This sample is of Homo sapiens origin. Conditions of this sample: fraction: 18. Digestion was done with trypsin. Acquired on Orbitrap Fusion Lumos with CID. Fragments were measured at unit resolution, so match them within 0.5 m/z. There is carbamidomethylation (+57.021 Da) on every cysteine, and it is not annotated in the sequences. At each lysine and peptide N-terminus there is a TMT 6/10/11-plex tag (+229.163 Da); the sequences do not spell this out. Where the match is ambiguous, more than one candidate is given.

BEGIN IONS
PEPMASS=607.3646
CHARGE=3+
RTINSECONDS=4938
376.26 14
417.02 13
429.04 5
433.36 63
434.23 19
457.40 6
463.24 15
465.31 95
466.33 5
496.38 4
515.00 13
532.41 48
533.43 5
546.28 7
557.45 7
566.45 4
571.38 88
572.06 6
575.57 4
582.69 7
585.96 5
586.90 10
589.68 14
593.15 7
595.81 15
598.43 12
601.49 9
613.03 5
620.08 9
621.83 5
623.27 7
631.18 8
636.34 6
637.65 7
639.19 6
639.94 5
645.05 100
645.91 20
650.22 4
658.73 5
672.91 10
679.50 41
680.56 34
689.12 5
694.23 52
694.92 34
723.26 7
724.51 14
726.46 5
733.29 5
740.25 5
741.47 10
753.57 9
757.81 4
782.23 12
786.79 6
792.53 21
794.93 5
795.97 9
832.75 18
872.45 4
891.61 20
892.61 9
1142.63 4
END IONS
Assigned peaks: 376.26 (y1+), 433.36 (y2+), 532.41 (y3+), 679.50 (y4+), 792.53 (y5+), 891.61 (y6+), 465.31 (b7++), 515.00 (b8++), 571.38 (b9++), 645.05 (b10++), 694.23 (b11++), 601.49 (parent-H2O+++), 434.23 (y2+ 13C), 533.43 (y3+ 13C), 892.61 (y6+ 13C)
Candidate: RNSLGGDVLFVGK
Probability: 99%
Molecular formula: C76[13C]8H140N20[15N]2O22 | Calculated monoisotopic mass: 1819.0722 Da | Precursor error: -0.1 ppm | Intensity explained: 58% | Backbone bonds with an ion: 6 of 12 | Protein match: 5'-3' exoribonuclease 2 (XRN2, Q9H0D6) | Protein positions: 676-688 | Order not fixed by the main ion series: R1-D7